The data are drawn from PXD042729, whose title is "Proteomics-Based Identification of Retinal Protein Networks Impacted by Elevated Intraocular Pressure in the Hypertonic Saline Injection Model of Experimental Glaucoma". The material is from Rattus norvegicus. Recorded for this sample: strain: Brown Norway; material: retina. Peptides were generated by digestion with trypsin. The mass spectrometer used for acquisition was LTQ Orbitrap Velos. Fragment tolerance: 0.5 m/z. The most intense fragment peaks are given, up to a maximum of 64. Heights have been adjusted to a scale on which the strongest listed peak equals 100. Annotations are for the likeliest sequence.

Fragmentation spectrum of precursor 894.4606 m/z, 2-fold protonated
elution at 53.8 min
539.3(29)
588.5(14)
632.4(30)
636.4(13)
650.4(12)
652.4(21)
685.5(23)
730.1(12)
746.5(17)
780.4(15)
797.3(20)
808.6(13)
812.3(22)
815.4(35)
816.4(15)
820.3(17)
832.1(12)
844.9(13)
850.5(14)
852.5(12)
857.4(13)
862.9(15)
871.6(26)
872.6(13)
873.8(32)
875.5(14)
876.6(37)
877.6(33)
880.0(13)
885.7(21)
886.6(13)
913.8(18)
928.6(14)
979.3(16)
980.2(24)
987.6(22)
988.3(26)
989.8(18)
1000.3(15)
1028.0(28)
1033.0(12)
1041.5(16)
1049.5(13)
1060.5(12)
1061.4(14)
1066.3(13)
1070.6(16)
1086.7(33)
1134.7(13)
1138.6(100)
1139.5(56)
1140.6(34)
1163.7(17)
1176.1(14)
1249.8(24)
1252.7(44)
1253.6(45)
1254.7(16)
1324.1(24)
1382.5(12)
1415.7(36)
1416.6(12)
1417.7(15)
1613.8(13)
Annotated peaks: 539.3: y(4) | 652.4: y(5) | 815.4: y(6) | 1041.5: y(8) | 1138.6: y(9) | 1252.7: y(10) | 1415.7: y(11) | 808.6: y(13)²⁺ | 650.4: b(6) | 1249.8: b(11) | 797.3: y(6)-H2O | 632.4: b(6)-H2O | 1613.8: a(14) | 885.7: precursor-H2O²⁺ | 816.4: y(6) M+1 | 1139.5: y(9) M+1 | 1416.6: y(11) M+1
Rank 1: TASIYNPIIYIMM[+15.9949]NK (about even, 55%); alternatively TASIYNPIIYIM[+15.9949]MNK (about even, 40%)
Positional isomers that this scan does not fully resolve.
From protein: Rhodopsin (Rho, P51489); Residues: 297-311